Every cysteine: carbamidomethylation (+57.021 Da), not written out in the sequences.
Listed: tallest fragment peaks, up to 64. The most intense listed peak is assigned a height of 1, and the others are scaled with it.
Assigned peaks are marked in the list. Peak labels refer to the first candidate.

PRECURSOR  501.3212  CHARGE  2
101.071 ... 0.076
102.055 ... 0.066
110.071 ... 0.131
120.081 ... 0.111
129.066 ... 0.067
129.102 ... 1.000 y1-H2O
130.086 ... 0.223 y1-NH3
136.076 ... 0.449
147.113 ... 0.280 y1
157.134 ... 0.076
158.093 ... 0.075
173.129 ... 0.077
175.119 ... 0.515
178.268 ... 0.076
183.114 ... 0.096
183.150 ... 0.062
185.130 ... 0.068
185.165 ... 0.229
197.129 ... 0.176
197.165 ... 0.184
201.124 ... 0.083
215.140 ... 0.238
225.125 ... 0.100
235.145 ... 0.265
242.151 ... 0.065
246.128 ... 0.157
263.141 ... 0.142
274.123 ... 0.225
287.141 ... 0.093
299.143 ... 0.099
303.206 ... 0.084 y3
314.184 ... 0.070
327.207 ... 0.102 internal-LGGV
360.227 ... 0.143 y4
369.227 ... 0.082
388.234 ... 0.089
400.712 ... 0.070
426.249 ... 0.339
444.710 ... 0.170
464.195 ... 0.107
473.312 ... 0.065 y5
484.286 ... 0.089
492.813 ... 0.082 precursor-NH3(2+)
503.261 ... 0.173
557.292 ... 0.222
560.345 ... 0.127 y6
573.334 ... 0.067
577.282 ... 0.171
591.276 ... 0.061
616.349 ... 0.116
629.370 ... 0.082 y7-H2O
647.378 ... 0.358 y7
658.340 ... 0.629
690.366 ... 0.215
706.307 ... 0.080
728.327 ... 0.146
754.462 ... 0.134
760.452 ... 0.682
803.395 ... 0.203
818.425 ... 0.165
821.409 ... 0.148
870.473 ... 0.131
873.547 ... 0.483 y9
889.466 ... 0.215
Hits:
- KLLSSLGGVK	0.99
Formula: C45H84N12O13
Monoisotopic mass: 1000.6281 Da
Explained intensity: 26%
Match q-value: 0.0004
Precursor neutral mass: 1000.628 Da
Residues whose order the peaks leave open: G8-V9

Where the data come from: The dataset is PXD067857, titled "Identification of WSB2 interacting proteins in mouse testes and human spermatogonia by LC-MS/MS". Species listed for the study: Homo sapiens and Mus musculus. Experimental condition: material: testis lysate; treatment: anti-WSB2 pull-down. The digest was prepared with trypsin. The mass spectrometer was Orbitrap Fusion Lumos. The peak lists were processed by MaxQuant, which moves fragments of known charge to their 1+ m/z.